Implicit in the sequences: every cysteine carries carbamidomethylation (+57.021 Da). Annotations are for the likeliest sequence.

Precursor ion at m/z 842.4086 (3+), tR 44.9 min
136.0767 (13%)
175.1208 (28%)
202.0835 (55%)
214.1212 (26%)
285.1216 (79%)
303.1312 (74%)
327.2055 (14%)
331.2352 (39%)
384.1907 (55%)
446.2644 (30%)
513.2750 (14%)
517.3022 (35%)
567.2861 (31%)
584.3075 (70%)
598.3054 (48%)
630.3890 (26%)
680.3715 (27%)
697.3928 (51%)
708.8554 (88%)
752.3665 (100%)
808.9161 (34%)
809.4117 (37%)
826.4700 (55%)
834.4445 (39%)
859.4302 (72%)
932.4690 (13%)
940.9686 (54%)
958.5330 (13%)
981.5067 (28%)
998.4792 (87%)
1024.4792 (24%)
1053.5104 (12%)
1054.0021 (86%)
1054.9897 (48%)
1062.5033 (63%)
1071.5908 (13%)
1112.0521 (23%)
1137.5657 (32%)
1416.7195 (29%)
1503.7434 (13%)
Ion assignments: 175.1208 y1 +R | 598.3054 y5 | 834.4445 y7 +HV | 981.5067 y8 +F | 1416.7195 y12 | 708.8554 y12^2+ | 1503.7434 y13 +S | 752.3665 y13^2+ | 808.9161 y14^2+ +I | 859.4302 y15^2+ +T | 940.9686 y16^2+ +Y | 998.4792 y17^2+ +N(deam) | 1062.5033 y18^2+ +Q | 1112.0521 y19^2+ +V | 202.0835 b2 +SN | 303.1312 b3 +T | 932.4690 y16-NH3^2+ | 1053.5104 y18-H2O^2+ | 1054.0021 y18-NH3^2+ | 285.1216 b3-H2O | 384.1907 b4-H2O | 136.0767 imm(Y) | 809.4117 y14^2+ isotope
Leading candidate: SNTVQN(deam)YTISPNSHFHVATHNR 95%
PTMs: deamidation on N6 | Formula: C108H161N35O36 | Share of listed intensity explained: 67% | Protein: Protocadherin beta-5 (PCDHB5, Q9Y5E4) | Organism: Homo sapiens | Stretches of unproven order: S1-N2, P11-H14, H16-V17, A18-N21

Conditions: The biological material was derived from Homo sapiens. Frag. method: HCD.